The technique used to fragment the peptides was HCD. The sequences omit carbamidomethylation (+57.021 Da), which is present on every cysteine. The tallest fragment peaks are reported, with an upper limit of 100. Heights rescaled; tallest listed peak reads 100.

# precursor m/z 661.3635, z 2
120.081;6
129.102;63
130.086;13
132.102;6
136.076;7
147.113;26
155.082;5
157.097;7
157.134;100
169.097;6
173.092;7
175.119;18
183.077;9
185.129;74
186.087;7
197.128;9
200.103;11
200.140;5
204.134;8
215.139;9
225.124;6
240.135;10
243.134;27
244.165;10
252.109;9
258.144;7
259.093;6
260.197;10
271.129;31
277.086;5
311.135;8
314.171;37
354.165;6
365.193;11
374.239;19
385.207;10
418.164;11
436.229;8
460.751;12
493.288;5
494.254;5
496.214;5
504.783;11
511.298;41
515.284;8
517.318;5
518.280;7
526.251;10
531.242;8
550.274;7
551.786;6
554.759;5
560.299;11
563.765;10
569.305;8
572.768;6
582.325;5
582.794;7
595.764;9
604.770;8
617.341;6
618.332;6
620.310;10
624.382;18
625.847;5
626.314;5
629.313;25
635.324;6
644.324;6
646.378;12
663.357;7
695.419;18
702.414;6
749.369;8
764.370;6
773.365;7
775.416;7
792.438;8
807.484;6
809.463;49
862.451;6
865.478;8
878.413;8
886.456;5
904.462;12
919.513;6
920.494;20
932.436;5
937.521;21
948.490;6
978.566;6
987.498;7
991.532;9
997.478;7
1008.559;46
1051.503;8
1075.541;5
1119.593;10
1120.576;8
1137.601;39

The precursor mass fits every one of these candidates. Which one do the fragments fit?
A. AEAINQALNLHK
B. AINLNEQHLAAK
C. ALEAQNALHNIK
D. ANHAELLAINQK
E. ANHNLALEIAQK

Chosen: C (ALEAQNALHNIK). Matched b and y ions by option: 7 for A, 5 for B, 17 for C, 3 for D and 4 for E.

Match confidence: 99%
Fragment ions: y1 = 147.113; y2 = 260.197; y3 = 374.239; y4 = 511.298; y5 = 624.382; y6 = 695.419; y7 = 809.463; y8 = 937.521; y9 = 1008.559; y9 2+ = 504.783; y10 = 1137.601; y10 2+ = 569.305; y11 2+ = 625.847; b2 = 185.129; b3 = 314.171; b4 = 385.207; b9 = 948.490; y1-H2O = 129.102; y1-NH3 = 130.086; y4-H2O = 493.288; y7-NH3 = 792.438; y8-NH3 = 920.494; y8-NH3 2+ = 460.751; y9-NH3 = 991.532; y10-H2O = 1119.593; y10-NH3 = 1120.576; y10-H2O 2+ = 560.299; a2 = 157.134; int(NA) = 186.087; int(AQ) = 200.103; int(LE-CO) = 215.139; int(LE-H2O) = 225.124; int(LE) = 243.134; int(HN) = 252.109; int(LHN) = 365.193; int(NALH) = 436.229